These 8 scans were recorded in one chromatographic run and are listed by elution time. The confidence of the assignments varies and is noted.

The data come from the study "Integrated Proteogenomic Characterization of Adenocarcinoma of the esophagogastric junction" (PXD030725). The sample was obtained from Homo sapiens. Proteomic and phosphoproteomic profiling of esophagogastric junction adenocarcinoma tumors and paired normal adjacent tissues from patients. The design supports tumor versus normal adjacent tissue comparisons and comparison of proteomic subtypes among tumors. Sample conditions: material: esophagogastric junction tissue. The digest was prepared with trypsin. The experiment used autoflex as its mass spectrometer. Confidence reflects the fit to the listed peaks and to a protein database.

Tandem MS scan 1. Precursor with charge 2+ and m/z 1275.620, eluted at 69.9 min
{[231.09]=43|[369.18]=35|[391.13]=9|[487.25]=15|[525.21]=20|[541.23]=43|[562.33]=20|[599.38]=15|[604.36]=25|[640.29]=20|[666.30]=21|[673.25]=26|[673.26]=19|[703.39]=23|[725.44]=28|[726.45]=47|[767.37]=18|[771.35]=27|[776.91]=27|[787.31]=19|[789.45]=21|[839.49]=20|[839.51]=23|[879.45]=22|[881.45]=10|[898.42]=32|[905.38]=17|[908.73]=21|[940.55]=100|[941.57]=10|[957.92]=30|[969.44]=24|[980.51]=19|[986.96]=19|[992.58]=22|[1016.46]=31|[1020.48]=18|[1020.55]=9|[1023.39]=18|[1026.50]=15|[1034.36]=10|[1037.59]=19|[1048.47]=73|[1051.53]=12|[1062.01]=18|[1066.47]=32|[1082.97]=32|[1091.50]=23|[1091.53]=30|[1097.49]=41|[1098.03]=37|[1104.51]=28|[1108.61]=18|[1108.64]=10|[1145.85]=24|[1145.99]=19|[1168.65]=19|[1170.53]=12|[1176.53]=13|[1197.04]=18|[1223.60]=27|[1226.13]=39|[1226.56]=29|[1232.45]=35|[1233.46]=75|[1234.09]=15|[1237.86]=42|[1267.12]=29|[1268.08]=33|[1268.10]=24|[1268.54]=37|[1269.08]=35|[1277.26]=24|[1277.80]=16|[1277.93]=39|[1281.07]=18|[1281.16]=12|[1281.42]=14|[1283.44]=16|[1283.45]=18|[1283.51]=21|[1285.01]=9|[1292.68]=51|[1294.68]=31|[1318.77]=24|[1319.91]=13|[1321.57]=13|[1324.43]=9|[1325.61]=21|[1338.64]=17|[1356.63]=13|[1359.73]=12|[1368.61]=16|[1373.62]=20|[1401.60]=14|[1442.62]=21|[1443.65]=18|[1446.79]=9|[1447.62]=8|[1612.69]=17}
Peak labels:
673.26	y(6)
787.31	y(7)
1034.36	y(9)
1232.45	y(11)
1442.62	y(13)
1026.50	y(19)^2+
725.44	b(7)
839.51	b(8)
940.55	b(9)
1037.59	b(10)
1108.64	b(11)
1318.77	b(13)
1267.12	prec-NH3^2+
Sequence: VTGIQLLNTPAPLPTSC(cam)NPSDMSH [moderate]
Measured neutral mass: 2549.225 Da

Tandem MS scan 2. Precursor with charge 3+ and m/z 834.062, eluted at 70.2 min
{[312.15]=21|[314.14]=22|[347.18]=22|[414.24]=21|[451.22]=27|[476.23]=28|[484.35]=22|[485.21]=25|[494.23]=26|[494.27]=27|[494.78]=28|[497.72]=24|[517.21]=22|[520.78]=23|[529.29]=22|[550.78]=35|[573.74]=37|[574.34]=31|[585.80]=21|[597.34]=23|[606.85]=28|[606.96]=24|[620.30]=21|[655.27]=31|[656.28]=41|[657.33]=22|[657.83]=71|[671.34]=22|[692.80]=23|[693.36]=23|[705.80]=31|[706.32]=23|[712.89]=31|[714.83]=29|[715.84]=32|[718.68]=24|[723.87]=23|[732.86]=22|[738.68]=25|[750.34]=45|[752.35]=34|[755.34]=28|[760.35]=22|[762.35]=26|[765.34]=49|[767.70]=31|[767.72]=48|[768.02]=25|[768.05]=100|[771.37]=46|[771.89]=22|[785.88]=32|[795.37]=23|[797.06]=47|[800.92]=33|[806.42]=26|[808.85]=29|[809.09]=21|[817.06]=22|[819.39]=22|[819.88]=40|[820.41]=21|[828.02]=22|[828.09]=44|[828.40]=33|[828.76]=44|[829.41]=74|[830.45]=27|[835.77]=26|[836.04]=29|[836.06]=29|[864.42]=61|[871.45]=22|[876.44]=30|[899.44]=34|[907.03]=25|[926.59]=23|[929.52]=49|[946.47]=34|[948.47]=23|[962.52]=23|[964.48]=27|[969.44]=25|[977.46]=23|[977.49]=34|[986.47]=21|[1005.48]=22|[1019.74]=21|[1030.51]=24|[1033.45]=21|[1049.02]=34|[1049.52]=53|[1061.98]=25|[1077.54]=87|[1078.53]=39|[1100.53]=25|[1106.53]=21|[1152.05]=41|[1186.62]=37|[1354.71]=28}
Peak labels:
765.34	y(6)
864.42	y(7)
977.49	y(8)
1354.71	y(11)
1049.02	y(17)^2+
1106.53	y(18)^2+
517.21	b(8)^2+
573.74	b(9)^2+
655.27	b(10)^2+
705.80	b(11)^2+
762.35	b(12)^2+
946.47	b(15)^2+
986.47	b(16)-NH3^2+
1100.53	b(18)-H2O^2+
828.40	prec-NH3^3+
1049.52	y(17)^2+ M+1
Sequence: C(cam)KDDEFTHLYTLIVRPDNTY [very high]
Modified residues: carbamidomethylation on C1
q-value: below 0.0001
Species: Homo sapiens
Measured neutral mass: 2499.164 Da
Specificity: one end was not made by the enzyme

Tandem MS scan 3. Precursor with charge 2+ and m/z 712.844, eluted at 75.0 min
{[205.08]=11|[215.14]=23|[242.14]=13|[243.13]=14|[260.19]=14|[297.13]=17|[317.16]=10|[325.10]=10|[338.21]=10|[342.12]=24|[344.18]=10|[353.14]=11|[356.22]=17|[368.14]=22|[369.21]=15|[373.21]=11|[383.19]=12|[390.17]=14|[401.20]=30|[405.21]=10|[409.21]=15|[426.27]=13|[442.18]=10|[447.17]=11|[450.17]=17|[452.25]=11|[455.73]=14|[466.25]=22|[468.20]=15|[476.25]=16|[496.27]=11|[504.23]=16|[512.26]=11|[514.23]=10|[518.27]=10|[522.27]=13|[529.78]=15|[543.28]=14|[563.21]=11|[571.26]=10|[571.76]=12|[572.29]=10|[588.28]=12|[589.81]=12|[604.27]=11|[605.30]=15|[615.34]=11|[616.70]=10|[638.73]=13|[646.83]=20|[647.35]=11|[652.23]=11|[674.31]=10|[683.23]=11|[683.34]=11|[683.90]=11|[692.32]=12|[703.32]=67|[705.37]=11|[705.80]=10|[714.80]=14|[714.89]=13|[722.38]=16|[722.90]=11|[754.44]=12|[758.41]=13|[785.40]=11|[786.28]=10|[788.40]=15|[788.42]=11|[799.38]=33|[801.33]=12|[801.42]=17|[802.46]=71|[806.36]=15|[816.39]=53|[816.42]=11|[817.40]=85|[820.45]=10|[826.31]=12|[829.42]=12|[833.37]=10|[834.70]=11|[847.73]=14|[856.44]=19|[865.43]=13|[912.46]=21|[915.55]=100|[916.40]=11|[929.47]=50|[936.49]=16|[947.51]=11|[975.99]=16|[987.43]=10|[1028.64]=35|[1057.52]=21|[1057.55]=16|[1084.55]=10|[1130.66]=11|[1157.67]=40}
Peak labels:
205.08	y(2)
368.14	y(3)
722.38	y(6)
504.23	b(4)
703.32	b(6)
816.39	b(7)
929.47	b(8)
1057.55	b(9)
799.38	b(7)-NH3
912.46	b(8)-NH3
788.40	a(7)
Sequence: NNQFQALLQYAD [very high]
Modified residues: none
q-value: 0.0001
Measured neutral mass: 1423.673 Da
Specificity: one end was not made by the enzyme

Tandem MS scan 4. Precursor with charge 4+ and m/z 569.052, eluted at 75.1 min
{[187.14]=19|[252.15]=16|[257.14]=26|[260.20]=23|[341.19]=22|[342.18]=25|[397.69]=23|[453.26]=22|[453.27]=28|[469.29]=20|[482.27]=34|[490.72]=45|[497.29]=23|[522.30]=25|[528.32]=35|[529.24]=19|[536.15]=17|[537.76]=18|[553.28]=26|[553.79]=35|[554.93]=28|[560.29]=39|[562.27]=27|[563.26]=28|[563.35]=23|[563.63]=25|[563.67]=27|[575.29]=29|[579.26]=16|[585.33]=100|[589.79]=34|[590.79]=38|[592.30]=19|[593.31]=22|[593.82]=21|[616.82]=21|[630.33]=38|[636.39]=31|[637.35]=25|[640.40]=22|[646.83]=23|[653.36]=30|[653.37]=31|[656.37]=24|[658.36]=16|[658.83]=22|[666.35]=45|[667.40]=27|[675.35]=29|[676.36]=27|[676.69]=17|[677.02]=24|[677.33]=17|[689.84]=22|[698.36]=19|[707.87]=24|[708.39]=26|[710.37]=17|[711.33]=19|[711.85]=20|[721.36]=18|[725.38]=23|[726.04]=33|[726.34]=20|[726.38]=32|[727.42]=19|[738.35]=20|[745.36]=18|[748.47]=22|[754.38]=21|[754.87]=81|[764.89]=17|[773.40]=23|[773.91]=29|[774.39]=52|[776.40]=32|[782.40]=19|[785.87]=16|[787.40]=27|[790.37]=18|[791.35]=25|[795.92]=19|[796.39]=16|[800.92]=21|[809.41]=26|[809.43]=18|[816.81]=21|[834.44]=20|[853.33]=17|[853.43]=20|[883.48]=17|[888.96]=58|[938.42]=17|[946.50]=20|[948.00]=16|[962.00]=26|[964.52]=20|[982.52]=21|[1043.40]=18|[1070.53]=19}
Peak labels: -
Sequence: unassigned
Measured neutral mass: 2272.179 Da

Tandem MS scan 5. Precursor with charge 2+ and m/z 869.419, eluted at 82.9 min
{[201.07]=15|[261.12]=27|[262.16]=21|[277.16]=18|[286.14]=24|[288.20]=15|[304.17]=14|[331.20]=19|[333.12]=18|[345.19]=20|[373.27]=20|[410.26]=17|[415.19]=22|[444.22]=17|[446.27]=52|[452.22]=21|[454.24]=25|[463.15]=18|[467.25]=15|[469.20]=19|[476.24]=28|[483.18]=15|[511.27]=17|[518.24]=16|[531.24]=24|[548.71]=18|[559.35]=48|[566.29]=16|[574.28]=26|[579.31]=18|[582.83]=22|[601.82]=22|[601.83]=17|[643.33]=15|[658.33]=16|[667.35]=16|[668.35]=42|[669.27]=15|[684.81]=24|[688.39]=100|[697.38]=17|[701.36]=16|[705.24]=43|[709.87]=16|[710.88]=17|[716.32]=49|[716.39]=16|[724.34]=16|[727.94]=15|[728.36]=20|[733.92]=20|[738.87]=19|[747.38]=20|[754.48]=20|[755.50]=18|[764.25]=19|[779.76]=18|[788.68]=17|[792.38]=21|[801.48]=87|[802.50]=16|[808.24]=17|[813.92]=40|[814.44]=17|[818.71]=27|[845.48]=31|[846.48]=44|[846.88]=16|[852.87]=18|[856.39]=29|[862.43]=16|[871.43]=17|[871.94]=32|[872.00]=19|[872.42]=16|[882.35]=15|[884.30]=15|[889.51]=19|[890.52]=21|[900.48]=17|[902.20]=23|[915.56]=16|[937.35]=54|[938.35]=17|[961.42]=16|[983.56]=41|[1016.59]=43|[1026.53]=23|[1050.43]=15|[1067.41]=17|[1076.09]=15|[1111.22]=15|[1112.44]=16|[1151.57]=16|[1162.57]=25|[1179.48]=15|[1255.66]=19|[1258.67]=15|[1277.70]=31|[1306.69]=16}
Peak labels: -
Sequence: none found
Measured neutral mass: 1736.823 Da

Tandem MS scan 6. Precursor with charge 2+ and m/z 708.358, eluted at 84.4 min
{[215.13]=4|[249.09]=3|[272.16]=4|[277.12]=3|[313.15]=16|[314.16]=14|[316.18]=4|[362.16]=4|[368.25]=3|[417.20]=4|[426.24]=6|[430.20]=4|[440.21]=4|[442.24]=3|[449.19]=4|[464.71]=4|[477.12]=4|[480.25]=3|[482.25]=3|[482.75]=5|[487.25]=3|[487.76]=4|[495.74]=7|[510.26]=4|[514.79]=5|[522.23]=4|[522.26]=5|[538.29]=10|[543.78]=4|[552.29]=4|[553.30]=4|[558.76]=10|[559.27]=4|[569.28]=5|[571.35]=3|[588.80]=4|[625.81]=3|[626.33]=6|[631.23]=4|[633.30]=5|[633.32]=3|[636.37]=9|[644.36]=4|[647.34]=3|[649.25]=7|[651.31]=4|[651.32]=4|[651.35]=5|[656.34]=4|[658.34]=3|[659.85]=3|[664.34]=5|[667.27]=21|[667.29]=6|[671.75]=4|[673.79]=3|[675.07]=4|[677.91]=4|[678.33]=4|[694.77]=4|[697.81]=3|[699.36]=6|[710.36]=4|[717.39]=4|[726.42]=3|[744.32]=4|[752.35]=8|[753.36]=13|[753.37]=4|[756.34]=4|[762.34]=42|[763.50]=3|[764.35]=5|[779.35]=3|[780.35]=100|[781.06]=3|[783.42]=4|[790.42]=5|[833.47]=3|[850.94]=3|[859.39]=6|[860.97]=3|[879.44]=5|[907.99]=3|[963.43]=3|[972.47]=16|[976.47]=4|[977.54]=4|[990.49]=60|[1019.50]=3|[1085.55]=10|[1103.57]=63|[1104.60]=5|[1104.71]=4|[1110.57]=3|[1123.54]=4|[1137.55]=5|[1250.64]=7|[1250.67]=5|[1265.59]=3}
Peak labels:
313.15	y(2)
426.24	y(3)
636.37	y(5)
667.27	b(6)
780.35	b(7)
990.49	b(9)
495.74	b(9)^2+
1103.57	b(10)
552.29	b(10)^2+
1250.64	b(11)
625.81	b(11)^2+
649.25	b(6)-H2O
762.34	b(7)-H2O
859.39	b(8)-H2O
430.20	b(8)-H2O^2+
972.47	b(9)-H2O
1085.55	b(10)-H2O
752.35	a(7)
699.36	prec-H2O^2+
Sequence: EEAAEHIPLLFF [moderate]
Measured neutral mass: 1414.701 Da

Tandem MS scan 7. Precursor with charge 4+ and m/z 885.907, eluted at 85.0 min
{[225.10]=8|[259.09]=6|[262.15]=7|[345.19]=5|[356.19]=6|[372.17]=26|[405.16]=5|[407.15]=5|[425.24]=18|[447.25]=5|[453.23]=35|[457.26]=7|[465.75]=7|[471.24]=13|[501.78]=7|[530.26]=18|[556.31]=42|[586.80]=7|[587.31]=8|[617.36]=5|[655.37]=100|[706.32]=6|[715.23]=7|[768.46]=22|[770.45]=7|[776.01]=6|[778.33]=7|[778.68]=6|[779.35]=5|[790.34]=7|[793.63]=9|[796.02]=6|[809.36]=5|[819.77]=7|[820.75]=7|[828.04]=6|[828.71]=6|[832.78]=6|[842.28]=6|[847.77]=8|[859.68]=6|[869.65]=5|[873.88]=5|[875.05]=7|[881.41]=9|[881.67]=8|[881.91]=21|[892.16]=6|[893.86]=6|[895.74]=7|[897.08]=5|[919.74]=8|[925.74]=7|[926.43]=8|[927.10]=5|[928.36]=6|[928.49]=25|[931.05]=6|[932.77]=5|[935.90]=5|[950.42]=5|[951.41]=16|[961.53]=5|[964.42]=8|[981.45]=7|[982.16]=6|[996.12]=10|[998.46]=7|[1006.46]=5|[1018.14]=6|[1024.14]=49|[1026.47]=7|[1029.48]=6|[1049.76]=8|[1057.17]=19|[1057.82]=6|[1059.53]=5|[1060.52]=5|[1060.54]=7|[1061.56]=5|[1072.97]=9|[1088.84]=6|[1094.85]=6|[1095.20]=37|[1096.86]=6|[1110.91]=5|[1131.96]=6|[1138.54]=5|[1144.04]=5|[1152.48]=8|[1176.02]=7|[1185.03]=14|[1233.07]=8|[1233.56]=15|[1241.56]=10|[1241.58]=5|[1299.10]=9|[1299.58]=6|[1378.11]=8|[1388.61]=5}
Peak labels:
356.19	y(3)
556.31	y(5)
655.37	y(6)
768.46	y(7)
928.49	y(8)
1059.53	y(9)
530.26	y(9)^2+
586.80	y(10)^2+
1024.14	y(26)^3+
1057.17	y(27)^3+
1094.85	y(28)^3+
259.09	b(2)
372.17	b(3)
471.24	b(4)
998.46	b(9)
1185.03	b(20)^2+
790.34	b(20)^3+
1241.56	b(21)^2+
828.04	b(21)^3+
1029.48	b(26)^3+
225.10	y(2)-H2O
453.23	b(4)-H2O
873.88	b(15)-H2O^2+
1176.02	b(20)-H2O^2+
1233.07	b(21)-NH3^2+
1378.11	b(23)-H2O^2+
881.41	prec-H2O^4+
881.67	prec-NH3^4+
457.26	int. ETLL
587.31	y(10)^2+ M+1
881.91	prec-NH3^4+ M+1
Sequence: EELVPAEETEQDKEHTC(cam)ETLLMC(cam)IVTVLSH [high]
Modified residues: carbamidomethylation on C17 and carbamidomethylation on C23
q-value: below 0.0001
Species: Homo sapiens
Measured neutral mass: 3539.599 Da
Specificity: one end was not made by the enzyme

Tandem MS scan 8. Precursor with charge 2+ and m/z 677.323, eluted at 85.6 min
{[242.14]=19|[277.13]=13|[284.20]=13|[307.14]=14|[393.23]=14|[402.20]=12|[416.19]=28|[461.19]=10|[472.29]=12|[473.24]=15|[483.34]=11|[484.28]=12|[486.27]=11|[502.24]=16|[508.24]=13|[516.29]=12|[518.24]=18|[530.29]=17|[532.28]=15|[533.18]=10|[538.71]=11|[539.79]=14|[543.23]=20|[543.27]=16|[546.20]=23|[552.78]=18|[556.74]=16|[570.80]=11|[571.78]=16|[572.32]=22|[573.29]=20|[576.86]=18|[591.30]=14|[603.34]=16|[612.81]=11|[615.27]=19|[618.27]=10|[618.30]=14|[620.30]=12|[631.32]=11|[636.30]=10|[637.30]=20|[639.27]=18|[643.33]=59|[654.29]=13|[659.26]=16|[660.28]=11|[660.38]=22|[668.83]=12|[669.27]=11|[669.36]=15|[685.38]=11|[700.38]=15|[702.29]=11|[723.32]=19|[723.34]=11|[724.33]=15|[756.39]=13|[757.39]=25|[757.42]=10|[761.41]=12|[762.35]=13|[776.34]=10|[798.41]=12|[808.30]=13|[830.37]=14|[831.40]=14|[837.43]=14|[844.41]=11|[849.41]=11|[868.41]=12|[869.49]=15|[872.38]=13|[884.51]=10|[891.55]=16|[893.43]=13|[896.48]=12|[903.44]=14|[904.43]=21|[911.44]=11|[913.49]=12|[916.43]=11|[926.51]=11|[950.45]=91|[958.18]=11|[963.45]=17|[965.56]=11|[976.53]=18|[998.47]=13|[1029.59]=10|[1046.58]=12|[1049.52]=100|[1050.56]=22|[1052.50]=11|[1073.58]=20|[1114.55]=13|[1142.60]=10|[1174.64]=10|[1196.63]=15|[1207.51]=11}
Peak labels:
636.30	y(5)
723.34	y(6)
893.43	y(8)
950.45	y(9)
1049.52	y(10)
518.24	b(5)
631.32	b(6)
904.43	b(8)
618.30	y(5)-H2O
277.13	a(2)
Sequence: (+26)-MFVGGLSWDTSK [high]
Modified residues: an acetaldehyde adduct on the N-terminus
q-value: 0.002
Species: Homo sapiens
Measured neutral mass: 1352.631 Da